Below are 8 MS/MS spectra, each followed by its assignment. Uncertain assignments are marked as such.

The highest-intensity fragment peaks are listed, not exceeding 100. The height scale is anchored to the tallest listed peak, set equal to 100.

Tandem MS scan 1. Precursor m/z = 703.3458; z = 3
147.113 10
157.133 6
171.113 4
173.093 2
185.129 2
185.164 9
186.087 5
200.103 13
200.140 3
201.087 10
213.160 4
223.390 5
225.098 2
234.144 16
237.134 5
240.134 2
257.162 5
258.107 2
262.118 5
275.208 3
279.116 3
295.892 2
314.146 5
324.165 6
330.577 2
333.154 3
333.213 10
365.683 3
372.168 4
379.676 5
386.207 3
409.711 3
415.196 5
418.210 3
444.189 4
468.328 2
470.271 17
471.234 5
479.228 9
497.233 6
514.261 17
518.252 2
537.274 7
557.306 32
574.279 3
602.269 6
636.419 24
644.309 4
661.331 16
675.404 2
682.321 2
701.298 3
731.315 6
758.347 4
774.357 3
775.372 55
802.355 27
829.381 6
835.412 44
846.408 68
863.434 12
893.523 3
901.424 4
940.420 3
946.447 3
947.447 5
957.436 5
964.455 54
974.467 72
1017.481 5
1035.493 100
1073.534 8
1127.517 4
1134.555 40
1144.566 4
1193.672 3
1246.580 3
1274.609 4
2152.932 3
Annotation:
147.113  y1+ +K
234.144  y2+ +S
333.213  y3+ +V
470.271  y4+ +H
557.306  y5+ +S
835.412  y7+ +MF
418.210  y7++
964.455  y8+ +E
1035.493  y9+ +A
518.252  y9++
1134.555  y10+ +V
257.162  b2+ +KQ
386.207  b3+ +E
514.261  b4+ +Q
661.331  b5+ +F
775.372  b6+ +N
846.408  b7+ +A
974.467  b8+ +Q
1073.534  b9+ +V
537.274  b9++
1144.566  b10+ +A
946.447  y8-H2O+
1017.481  y9-H2O+
240.134  b2-NH3+
497.233  b4-NH3+
644.309  b5-NH3+
758.347  b6-NH3+
379.676  b6-NH3++
829.381  b7-NH3+
415.196  b7-NH3++
957.436  b8-NH3+
479.228  b8-NH3++
171.113  int. VA
173.093  int. AE-CO
186.087  int. NA
200.103  int. AQ
201.087  int. AE
225.098  int. SH
237.134  int. HV
258.107  int. QE
262.118  int. FN
279.116  int. MF
314.146  int. NAQ
324.165  int. SHV
333.154  int. FNA
372.168  int. FSH
471.234  int. FSHV
Candidate sequences:
  KQEQFNAQVAEMFSHVSK	99%
Modifications: none; Monoisotopic mass: 2107.0157 Da; Precursor mass error: -0.0 ppm; Share of listed intensity explained: 81%; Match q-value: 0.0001; Organism: Nitrososphaera viennensis; Observed mass: 2107.016 Da; Residues whose order the peaks leave open: K1-Q2, M12-F13

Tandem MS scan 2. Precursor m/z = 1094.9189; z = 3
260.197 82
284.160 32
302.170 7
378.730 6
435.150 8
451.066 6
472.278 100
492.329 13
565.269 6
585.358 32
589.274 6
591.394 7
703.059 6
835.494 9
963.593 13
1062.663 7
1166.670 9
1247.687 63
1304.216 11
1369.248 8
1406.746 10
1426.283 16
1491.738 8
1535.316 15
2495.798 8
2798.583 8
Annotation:
260.197  y2+ +IK
472.278  y4+ +PD
585.358  y5+ +L
835.494  y7+ +HL
963.593  y8+ +K
1062.663  y9+ +V
1247.687  y21++
1304.216  y22++ +I
302.170  b3+ +ITS
284.160  b3-H2O+
435.150  int. TSMD
492.329  int. KHLL
Candidate sequences:
  ITSMDQIYENGLRIQESEIVKHLLPDIK	90%
Modifications: none; Monoisotopic mass: 3281.7330 Da; Precursor mass error: +0.6 ppm; Share of listed intensity explained: 76%; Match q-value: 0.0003; Organism: Nitrososphaera viennensis; Observed mass: 3281.735 Da; Residues whose order the peaks leave open: I1-S3, M4-Q6, Y8-I19, H22-L23, P25-D26, I27-K28

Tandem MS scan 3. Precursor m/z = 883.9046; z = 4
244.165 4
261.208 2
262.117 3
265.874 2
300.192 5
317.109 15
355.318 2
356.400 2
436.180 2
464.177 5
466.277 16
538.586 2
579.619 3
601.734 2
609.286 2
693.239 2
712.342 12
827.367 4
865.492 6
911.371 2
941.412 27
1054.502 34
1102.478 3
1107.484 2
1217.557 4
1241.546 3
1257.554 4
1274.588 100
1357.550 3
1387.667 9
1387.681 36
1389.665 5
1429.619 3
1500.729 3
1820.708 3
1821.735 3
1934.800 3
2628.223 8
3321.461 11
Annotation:
466.277  y3+ +RYK
712.342  y5+ +MD
827.367  y6+ +D
941.412  y7+ +N
1054.502  y8+ +L
1217.557  y9+ +Y
609.286  y9++
1274.588  y10+ +G
1387.667  y11+ +L
1500.729  y12+ +I
2628.223  y21+
1107.484  y27+++
300.192  b3+ +VIS
1257.554  y10-NH3+
262.117  int. NF
317.109  int. SDN
464.177  int. SDNF
Candidate sequences:
  VISDNFNDTDYRFSNDEILGYLNDMDRYK	90%
Modifications: none; Monoisotopic mass: 3531.5889 Da; Precursor mass error: +0.1 ppm; Share of listed intensity explained: 71%; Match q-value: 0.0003; Organism: Nitrososphaera viennensis; Observed mass: 3531.589 Da; Residues whose order the peaks leave open: V1-I2, D4-D8, T9-E17, M25-D26, R27-K29

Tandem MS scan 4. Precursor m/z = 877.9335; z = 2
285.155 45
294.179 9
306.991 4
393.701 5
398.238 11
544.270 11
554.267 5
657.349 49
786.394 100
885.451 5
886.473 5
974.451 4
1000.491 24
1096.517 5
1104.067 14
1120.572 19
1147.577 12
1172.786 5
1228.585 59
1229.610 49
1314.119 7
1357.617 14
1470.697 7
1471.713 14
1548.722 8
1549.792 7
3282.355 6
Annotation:
1228.585  y10+
1357.617  y11+ +E
1470.697  y12+ +I
285.155  b3+ +NGI
398.238  b4+ +I
Candidate sequences:
  NGIIEPDETTYAYLR	60%
  something else	40%
Observed mass: 1753.852 Da

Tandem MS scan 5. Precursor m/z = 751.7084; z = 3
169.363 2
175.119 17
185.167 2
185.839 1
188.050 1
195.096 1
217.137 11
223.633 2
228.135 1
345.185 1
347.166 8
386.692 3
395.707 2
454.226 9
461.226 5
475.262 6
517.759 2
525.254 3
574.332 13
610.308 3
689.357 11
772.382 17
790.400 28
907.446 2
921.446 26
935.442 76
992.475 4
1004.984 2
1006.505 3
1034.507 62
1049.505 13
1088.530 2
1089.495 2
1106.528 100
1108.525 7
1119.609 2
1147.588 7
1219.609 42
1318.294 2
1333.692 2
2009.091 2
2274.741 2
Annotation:
175.119  y1+ +R
347.166  y3+ +GD
475.262  y4+ +K
574.332  y5+ +V
689.357  y6+ +D
345.185  y6++
790.400  y7+ +T
395.707  y7++
921.446  y8+ +M
461.226  y8++
992.475  y9+ +A
1049.505  y10+ +G
525.254  y10++
1106.528  y11+ +G
1219.609  y12+ +I
610.308  y12++
1004.984  y18++
772.382  b6+
386.692  b6++
935.442  b7+ +Y
1034.507  b8+ +V
517.759  b8++
1147.588  b9+ +I
1088.530  y11-H2O+
1089.495  y11-NH3+
217.137  a2+
907.446  a7+
228.135  int. IGG
Candidate sequences:
  MIQRENYVIGGAMTDVKGDR	99%
Modifications: none; Monoisotopic mass: 2252.1042 Da; Precursor mass error: -0.4 ppm; Share of listed intensity explained: 92%; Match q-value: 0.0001; Organism: Nitrososphaera viennensis; Observed mass: 2252.103 Da; Residues whose order the peaks leave open: M1-I2, Q3-N6, G18-D19

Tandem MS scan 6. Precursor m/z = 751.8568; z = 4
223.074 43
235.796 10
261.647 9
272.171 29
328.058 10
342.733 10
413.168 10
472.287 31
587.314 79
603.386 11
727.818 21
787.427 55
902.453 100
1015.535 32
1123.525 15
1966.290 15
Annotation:
272.171  y2+ +PR
472.287  y4+ +SI
587.314  y5+ +D
787.427  y7+ +SI
902.453  y8+ +D
1015.535  y9+ +L
1123.525  b10+
Candidate sequences:
  VAIDDHINNMSNEMEYLLDSIDSIPR	90%
Modifications: none; Monoisotopic mass: 3003.3954 Da; Precursor mass error: +0.9 ppm; Share of listed intensity explained: 71%; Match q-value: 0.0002; Organism: Nitrososphaera viennensis; Observed mass: 3003.398 Da; Residues whose order the peaks leave open: V1-M10, S11-L17, S20-I21, S23-I24, P25-R26

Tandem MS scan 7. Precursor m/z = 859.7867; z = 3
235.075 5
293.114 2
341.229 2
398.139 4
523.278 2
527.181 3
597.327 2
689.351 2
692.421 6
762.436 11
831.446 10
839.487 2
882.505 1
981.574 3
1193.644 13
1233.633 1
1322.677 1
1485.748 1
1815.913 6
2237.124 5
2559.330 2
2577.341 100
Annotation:
762.436  y6+
523.278  y9++ +PAD
1233.633  y11+ +ST
2237.124  y20+
341.229  b3+ +LAR
882.505  b8+
981.574  b9+ +V
1815.913  b17+
2577.341  prec+
Candidate sequences:
  LARPTTELVYAESTPADQFRVGR	90%
Modifications: none; Monoisotopic mass: 2576.3347 Da; Precursor mass error: +1.4 ppm; Share of listed intensity explained: 72%; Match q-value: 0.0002; Organism: Nitrososphaera viennensis; Observed mass: 2576.338 Da; Residues whose order the peaks leave open: L1-R3, P4-L8, Y10-E12, S13-T14, P15-D17, Q18-R23

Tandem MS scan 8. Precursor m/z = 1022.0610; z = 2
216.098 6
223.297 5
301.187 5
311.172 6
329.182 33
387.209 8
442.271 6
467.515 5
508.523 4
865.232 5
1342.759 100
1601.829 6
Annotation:
1342.759  y12+
216.098  b2+ +NT
329.182  b3+ +L
442.271  b4+ +L
311.172  b3-H2O+
301.187  a3+
Candidate sequences:
  NTLLC[Carbamidomethyl]VPTSLQIKVEAEK	60%
  something else	40%
Observed mass: 2042.107 Da

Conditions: The material is from Nitrososphaera viennensis EN76. enzyme=trypsin. Instrument = Q Exactive Plus. Charge deconvolution was applied to those fragments whose charge was readable.